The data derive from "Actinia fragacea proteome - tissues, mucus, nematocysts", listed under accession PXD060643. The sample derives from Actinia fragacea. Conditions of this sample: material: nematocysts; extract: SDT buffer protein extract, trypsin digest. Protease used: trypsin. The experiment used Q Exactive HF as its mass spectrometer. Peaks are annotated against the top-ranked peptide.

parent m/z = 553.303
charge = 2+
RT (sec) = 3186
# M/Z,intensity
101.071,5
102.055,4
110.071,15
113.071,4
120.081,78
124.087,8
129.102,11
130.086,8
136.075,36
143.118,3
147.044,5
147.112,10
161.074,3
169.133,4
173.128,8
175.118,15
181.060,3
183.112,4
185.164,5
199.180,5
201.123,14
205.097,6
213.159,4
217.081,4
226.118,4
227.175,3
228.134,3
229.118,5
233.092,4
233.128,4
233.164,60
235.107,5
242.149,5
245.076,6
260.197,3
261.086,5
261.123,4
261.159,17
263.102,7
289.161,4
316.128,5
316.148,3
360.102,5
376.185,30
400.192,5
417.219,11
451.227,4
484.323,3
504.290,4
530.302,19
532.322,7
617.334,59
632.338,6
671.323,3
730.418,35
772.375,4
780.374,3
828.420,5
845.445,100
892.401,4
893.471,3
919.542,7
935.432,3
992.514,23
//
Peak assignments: 175.118 -> y1 +R, 289.161 -> y2 +N, 417.219 -> y3 +Q, 530.302 -> y4 +I, 617.334 -> y5 +S, 730.418 -> y6 +L, 845.445 -> y7 +D, 992.514 -> y8 +F, 261.159 -> b2 +LF, 376.185 -> b3 +D, 400.192 -> y3-NH3, 828.420 -> y7-NH3, 233.164 -> a2, 173.128 -> internal LS-CO, 183.112 -> internal LS-H2O, 201.123 -> internal LS, 229.118 -> internal DL, 235.107 -> internal FD-CO, 242.149 -> internal IQ, 263.102 -> internal FD, 316.148 -> internal DLS, 101.071 -> Imm-Q, 120.081 -> Imm-F
Likeliest peptide: LFDLSIQNR [almost certain]
Calculated monoisotopic mass: 1104.5928 Da
Cleavages seen: 8 of 8
From protein: Isocitrate dehydrogenase [NADP] (LOC116307767, A0A6P8J1Y7)
Order taken from the database: none